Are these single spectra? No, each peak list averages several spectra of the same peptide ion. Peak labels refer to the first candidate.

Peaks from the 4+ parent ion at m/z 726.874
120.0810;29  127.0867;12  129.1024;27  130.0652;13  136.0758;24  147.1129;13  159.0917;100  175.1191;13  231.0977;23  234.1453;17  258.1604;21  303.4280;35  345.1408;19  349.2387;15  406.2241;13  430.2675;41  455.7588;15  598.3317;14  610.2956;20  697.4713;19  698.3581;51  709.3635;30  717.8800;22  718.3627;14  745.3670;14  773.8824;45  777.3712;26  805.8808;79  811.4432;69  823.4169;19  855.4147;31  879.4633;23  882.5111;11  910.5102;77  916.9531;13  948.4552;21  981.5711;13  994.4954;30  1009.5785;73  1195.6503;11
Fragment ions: 159.0917 = immonium W, 805.8808 = y14++, 910.5102 = b8, 1009.5785 = b9, 811.4432 = b7, 698.3581 = b6, 773.8824 = y14-CH4SO++, 430.2675 = y4, 855.4147 = y15++, 120.0810 = immonium F, 129.1024 = y1-H2O, 777.3712 = y13++, 948.4552 = y16++, 823.4169 = y15-CH4SO++, 234.1453 = y2, 455.7588 = b8++, 598.3317 = b10++, 745.3670 = y13-CH4SO++, 981.5711 = a9, 406.2241 = b7++, 147.1129 = y1, 127.0867 = b2-NH3++, 1195.6503 = b10, 882.5111 = a8
Best hit: RLQNADLVVWVGPEM[+15.9949]EAFM[+15.9949]QKPVSK (90%)
Mods: oxidation on M15 and oxidation on M19 | Elemental formula: C129H206N34O38S2 | Calculated monoisotopic mass: 2903.4674 Da | Order taken from the database: R1-D6, P13-K21, P22-V23

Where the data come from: The sample derives from Escherichia coli. Fragmentation by HCD.